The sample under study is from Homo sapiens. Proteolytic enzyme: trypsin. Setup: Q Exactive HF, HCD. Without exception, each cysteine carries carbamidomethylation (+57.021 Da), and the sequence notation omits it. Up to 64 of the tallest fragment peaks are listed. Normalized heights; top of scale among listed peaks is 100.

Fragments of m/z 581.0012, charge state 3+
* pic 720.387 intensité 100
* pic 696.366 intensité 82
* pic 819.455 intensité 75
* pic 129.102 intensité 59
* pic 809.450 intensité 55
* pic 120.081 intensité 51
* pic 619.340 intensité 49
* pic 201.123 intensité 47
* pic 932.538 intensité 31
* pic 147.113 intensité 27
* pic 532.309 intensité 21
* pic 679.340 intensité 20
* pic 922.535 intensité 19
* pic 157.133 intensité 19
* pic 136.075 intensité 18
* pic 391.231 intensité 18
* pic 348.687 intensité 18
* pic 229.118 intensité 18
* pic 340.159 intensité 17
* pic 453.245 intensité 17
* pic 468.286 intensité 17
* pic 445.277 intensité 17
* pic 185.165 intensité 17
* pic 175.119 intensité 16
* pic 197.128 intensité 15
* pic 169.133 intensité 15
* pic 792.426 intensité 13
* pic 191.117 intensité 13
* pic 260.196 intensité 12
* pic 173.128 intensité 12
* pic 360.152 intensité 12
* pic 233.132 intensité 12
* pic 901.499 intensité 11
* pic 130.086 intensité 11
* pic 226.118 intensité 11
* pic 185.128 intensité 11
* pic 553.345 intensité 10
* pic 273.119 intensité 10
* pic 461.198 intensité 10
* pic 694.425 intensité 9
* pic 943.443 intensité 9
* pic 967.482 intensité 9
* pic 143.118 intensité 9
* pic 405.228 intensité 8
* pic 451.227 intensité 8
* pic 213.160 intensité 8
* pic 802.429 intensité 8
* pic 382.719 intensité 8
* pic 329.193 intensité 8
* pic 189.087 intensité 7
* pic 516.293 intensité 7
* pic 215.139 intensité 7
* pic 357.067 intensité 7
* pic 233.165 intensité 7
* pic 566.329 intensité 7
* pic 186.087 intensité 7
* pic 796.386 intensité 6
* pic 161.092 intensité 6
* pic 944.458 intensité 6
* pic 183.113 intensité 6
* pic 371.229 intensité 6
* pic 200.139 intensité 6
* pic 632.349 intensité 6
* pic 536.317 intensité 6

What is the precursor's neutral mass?
Neutral mass = 3 × (m/z − 1.00728) = 1739.982 Da.

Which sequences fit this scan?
{"DLKPQNILVTSSGQIK": "99%"}

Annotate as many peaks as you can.
129.102 (y1-H2O) | 130.086 (y1-NH3) | 147.113 (y1) | 161.092 (int. TS-CO) | 185.165 (int. LV-CO) | 186.087 (int. GQ) | 189.087 (int. TS) | 201.123 (a2) | 213.160 (int. LV) | 226.118 (int. PQ) | 229.118 (b2) | 260.196 (y2) | 273.119 (int. SGQ) | 340.159 (int. PQN) | 348.687 (b6^2+) | 360.152 (int. SSGQ) | 371.229 (y3-NH3) | 405.228 (b7^2+) | 445.277 (y4) | 453.245 (int. PQNI) | 532.309 (y5) | 566.329 (int. PQNIL) | 619.340 (y6) | 679.340 (b6-NH3) | 696.366 (b6) | 720.387 (y7) | 792.426 (b7-NH3) | 802.429 (y8-NH3) | 809.450 (b7) | 819.455 (y8) | 922.535 (b8) | 932.538 (y9)

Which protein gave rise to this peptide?
Cyclin-dependent kinase 6 (CDK6, Q00534), residues 145 to 160.

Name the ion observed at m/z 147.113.
m/z 147.113 is labelled y1, which refers to the last residue (K), charge 1+.

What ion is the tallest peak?
m/z 720.387 is assigned as y7, that is, the last 7 residues (TSSGQIK), charge 1+.